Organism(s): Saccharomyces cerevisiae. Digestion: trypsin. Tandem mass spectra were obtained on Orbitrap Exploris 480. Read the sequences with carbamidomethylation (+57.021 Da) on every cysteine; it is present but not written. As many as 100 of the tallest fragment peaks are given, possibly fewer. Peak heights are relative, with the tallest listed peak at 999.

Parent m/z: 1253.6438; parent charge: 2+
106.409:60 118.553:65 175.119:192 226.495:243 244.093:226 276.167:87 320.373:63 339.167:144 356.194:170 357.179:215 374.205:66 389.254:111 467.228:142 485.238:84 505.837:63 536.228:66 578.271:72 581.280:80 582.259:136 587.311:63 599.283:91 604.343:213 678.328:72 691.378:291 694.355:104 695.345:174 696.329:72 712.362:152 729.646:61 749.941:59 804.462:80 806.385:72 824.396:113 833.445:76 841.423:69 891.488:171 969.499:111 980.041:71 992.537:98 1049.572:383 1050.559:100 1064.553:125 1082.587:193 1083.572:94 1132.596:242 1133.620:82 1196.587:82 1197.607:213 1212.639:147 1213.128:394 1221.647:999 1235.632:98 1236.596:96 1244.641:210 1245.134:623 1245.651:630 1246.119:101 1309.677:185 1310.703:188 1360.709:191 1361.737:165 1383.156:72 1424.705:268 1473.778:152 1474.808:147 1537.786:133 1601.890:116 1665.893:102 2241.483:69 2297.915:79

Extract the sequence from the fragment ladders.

The precursor at m/z 1253.6438, charge 2+, has a neutral mass of 2505.273 Da.

y series (read from the C-terminus; start 19.018, water plus a proton):
y1 175.119: +156.101 = R
y2 276.167: +101.048 = T
y3 389.254: +113.087 = L/I
y ion 604.343: +215.089 = a gap that fits N + T, or Q + S (order open)
y ion 691.378: +87.035 = S
y ion 804.462: +113.084 = L/I
y ion 891.488: +87.026 = S
y ion 992.537: +101.049 = T
y ion 1049.572: +57.035 = G
y ion 1196.587: +147.015 = M(+15.99)
y ion 1309.677: +113.090 = L/I
y ion 1424.705: +115.028 = D
y ion 1537.786: +113.081 = L/I
y ion 1665.893: +128.107 = K
Mass difference, last y ion to MH+: 840.39 = a stretch of undetermined residues

b series, reading in from the N-terminus, initial value a proton (1.007):
b2 244.093: +243.086 = a gap that fits D + Q, or E + N, or G + W (order open)
b3 357.179: +113.086 = L/I
b4 485.238: +128.059 = Q
b5 599.283: +114.045 = N
b6 712.362: +113.079 = L/I
b8 969.499: +257.137 = a gap that fits E + K, or R + T (order open)
b9 1082.587: +113.088 = L/I
b10 1197.607: +115.020 = D
b11 1310.703: +113.096 = L/I

Joining the ladders at b 712.362 and y 1665.893: 129.03 = E

Together the steps give (243.086 Da)LQNLEKLDLM(+15.99)GTSLS(215.089 Da)LTR, with each open stretch written as its mass. Read L as L or I.

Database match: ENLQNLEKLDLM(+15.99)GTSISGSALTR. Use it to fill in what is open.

243.086 = EN (calculated 243.086)
215.089 = GSA (calculated 215.091)
Total: 2505.274 Da calculated, 2505.273 Da from the precursor.

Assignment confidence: 99%
Assignments:
- 175.119: y1+
- 244.093: b2+
- 276.167: y2+
- 339.167: b3-H2O+
- 356.194: int. NLQ
- 357.179: b3+
- 389.254: y3+
- 467.228: b4-H2O+
- 485.238: b4+
- 582.259: b5-NH3+
- 587.311: y6-NH3+
- 599.283: b5+
- 604.343: y6+
- 691.378: y7+
- 694.355: b6-H2O+
- 695.345: b6-NH3+
- 712.362: b6+
- 804.462: y8+
- 833.445: y16++
- 891.488: y9+
- 969.499: b8+
- 992.537: y10+
- 1049.572: y11+
- 1082.587: b9+
- 1132.596: y12-CH4SO+
- 1196.587: y12+
- 1197.607: b10+
- 1221.647: precursor-CH4SO++
- 1244.641: precursor-H2O++
- 1245.134: precursor-NH3++
- 1309.677: y13+
- 1310.703: b11+
- 1360.709: y14-CH4SO+
- 1424.705: y14+
- 1537.786: y15+
- 1601.890: y16-CH4SO+
- 1665.893: y16+